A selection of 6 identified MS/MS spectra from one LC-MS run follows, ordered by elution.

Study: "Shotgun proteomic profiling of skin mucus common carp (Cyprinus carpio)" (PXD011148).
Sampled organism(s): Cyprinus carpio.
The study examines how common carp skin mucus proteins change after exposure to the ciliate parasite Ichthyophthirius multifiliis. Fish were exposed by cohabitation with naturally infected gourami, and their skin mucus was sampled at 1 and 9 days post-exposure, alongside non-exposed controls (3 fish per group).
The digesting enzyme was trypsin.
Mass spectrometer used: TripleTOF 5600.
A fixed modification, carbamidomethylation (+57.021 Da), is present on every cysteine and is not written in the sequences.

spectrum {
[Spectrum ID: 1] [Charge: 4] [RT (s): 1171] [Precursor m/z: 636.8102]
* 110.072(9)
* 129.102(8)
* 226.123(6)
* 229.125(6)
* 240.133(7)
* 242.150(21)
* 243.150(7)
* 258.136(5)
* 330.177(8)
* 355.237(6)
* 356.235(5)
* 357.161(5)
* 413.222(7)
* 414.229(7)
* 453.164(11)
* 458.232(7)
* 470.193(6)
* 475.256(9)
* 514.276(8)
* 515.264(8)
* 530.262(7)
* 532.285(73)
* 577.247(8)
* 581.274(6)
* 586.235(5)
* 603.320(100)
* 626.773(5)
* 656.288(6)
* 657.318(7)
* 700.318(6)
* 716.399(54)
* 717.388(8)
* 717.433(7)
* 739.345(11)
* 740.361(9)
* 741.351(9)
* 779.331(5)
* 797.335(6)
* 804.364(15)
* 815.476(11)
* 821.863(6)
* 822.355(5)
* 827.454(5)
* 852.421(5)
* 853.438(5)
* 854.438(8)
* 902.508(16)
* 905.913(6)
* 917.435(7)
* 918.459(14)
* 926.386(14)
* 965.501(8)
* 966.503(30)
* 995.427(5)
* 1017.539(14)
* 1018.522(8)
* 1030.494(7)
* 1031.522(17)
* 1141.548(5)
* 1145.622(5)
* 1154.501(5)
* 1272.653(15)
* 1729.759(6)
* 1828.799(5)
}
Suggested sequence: (+42.01)-ASHDKSEESGTVEKDSVLAGQTAR (prob. 90%)
Explained intensity: 57%; Cleavages seen: 11 of 23; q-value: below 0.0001; Precursor neutral mass: 2543.212 Da
Fragment assignments:
mz,ion
603.320,y6
532.285,y5
716.399,y7
242.150,LAG internal
902.508,y9
926.386,b8
1017.539,y10
815.476,y8
475.256,y4
110.072,immonium H
577.247,b16^3+
514.276,y5-18
515.264,y5-17
330.177,y3-17
458.232,y4-17
797.335,b7
905.913,b17-18^2+
581.274,b5
229.125,y2-17
821.863,b15^2+
1729.759,b16
779.331,b7-18
626.773,b12-18^2+
1145.622,y11
1828.799,b17
258.136,y5-17^2+

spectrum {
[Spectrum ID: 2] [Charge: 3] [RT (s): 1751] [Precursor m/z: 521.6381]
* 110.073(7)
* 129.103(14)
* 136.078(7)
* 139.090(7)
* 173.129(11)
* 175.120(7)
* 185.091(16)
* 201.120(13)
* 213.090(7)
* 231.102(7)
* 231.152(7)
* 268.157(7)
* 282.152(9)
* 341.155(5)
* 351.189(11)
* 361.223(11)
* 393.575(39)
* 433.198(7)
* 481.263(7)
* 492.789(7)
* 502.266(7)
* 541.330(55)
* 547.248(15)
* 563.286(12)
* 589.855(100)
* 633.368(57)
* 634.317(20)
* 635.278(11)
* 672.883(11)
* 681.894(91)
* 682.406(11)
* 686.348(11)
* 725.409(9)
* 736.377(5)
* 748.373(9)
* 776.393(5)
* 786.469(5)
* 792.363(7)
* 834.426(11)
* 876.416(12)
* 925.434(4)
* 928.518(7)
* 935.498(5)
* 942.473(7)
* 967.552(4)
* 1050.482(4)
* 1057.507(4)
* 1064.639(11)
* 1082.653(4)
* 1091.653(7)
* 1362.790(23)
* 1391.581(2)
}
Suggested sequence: LSPSPPPVRGVTVTR (prob. 90%)
Explained intensity: 54%; Cleavages seen: 6 of 14; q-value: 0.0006; Precursor neutral mass: 1561.892 Da
Fragment assignments:
mz,ion
589.855,y11^2+
681.894,y13^2+
633.368,y12^2+
541.330,y10^2+
1362.790,y13
185.091,SP internal
201.120,b2
173.129,a2
672.883,y13-18^2+
1064.639,y10-17
725.409,y14^2+
175.120,y1
967.552,y9-17

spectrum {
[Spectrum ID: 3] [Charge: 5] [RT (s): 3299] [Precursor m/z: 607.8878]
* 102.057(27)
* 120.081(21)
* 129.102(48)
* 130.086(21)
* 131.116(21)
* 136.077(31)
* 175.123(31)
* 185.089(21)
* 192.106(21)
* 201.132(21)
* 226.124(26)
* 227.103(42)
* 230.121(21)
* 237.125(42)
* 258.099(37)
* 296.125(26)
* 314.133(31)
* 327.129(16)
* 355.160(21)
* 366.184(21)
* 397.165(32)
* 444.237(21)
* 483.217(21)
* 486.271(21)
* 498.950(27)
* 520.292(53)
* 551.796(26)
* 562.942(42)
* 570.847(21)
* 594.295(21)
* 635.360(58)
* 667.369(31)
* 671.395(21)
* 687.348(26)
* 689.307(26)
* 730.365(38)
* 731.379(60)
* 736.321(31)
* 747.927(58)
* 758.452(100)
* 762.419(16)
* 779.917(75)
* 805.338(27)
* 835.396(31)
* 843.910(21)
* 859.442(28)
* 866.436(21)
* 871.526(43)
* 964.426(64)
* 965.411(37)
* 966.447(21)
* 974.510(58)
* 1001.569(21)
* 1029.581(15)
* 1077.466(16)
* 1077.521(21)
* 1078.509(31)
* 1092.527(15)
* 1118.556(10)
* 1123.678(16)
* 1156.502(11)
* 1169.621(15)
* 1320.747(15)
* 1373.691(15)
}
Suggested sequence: DLKSEDFELICPESPDTTVKHNEFGK (prob. 90%)
Explained intensity: 20%; Cleavages seen: 8 of 25; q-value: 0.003; Precursor neutral mass: 3034.403 Da
Fragment assignments:
mz,ion
964.426,b8
129.102,y1-18
730.365,y13^2+
835.396,b7
859.442,y7
102.057,immonium E
120.081,immonium F
594.295,y5
130.086,y1-17
366.184,y6^2+
444.237,b4
1077.521,b9
1092.527,y19-17^2+

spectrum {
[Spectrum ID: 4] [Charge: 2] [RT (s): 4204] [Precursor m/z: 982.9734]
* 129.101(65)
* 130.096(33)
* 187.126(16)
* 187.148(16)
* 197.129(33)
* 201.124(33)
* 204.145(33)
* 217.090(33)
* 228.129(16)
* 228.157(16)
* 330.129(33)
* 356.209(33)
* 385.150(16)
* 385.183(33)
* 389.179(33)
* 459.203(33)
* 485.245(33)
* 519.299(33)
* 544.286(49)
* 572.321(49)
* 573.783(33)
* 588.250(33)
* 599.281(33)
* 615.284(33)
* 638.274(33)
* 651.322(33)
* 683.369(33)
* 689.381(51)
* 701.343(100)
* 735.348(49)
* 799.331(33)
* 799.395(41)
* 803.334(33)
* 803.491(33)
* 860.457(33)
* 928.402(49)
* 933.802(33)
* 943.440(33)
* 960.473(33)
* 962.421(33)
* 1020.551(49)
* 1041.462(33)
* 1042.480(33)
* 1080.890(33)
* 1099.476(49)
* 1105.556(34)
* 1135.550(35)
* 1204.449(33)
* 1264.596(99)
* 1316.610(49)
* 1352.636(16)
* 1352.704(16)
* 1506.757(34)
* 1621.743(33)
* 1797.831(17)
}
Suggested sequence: ITEDLEEDATITDAMIKG (prob. 90%)
Explained intensity: 26%; Cleavages seen: 6 of 17; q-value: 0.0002; Precursor neutral mass: 1963.932 Da
Fragment assignments:
mz,ion
701.343,b6
1264.596,y12
1020.551,y10
1099.476,b10-18
1135.550,y11
1506.757,y14
197.129,b2-18
459.203,b4
519.299,y5
1621.743,y15
187.148,a2

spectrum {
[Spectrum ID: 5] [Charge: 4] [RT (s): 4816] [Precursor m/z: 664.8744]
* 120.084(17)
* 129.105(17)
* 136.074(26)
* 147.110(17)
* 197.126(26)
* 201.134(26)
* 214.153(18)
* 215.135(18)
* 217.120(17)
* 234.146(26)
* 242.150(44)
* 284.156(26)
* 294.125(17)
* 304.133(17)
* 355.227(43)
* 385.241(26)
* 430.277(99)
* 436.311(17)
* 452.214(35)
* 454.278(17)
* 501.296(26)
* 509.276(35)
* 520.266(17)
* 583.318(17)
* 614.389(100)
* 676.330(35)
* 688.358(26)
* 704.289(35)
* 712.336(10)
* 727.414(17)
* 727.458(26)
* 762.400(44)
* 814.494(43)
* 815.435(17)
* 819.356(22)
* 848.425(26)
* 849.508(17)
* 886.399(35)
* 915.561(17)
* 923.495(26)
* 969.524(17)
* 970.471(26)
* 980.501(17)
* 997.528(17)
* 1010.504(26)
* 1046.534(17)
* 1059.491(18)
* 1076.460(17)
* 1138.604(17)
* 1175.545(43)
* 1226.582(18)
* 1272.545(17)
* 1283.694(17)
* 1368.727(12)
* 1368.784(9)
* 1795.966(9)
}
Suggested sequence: QLLVTASSSQKPSDSVLTSLLAPVSK (prob. 90%)
Explained intensity: 31%; Cleavages seen: 9 of 25; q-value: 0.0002; Precursor neutral mass: 2655.468 Da
Fragment assignments:
mz,ion
614.389,y6
242.150,b2
355.227,b3
814.494,y8
284.156,PVS internal
727.458,y7
234.146,y2
385.241,LVTA internal
501.296,y5
214.153,a2
147.110,y1
217.120,y2-17
915.561,y9
997.528,b10-18

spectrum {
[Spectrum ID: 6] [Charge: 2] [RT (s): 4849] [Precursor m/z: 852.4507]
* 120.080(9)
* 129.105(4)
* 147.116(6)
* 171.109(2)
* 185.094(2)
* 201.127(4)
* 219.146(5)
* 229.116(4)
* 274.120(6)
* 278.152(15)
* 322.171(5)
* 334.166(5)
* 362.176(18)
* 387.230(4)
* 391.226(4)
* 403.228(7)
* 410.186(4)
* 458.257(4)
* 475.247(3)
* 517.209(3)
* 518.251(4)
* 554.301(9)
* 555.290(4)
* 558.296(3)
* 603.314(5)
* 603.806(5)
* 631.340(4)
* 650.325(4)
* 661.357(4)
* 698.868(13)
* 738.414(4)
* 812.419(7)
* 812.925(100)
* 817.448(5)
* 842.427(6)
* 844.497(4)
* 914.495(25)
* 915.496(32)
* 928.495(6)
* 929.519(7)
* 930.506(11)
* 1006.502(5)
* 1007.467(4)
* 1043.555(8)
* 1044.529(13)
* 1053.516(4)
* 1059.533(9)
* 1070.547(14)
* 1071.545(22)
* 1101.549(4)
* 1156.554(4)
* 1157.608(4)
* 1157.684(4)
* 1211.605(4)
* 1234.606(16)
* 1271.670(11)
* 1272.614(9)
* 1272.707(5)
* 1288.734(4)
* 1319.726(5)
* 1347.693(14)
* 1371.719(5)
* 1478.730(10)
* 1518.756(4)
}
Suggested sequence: SVFVDLEPSVIDEVR (prob. 90%)
Explained intensity: 14%; Cleavages seen: 7 of 14; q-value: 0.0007; Precursor neutral mass: 1702.887 Da
Fragment assignments:
mz,ion
914.495,y8
1271.670,y11
120.080,immonium F
1043.555,y9
403.228,y3
817.448,y7
518.251,y4
631.340,y5
661.357,b6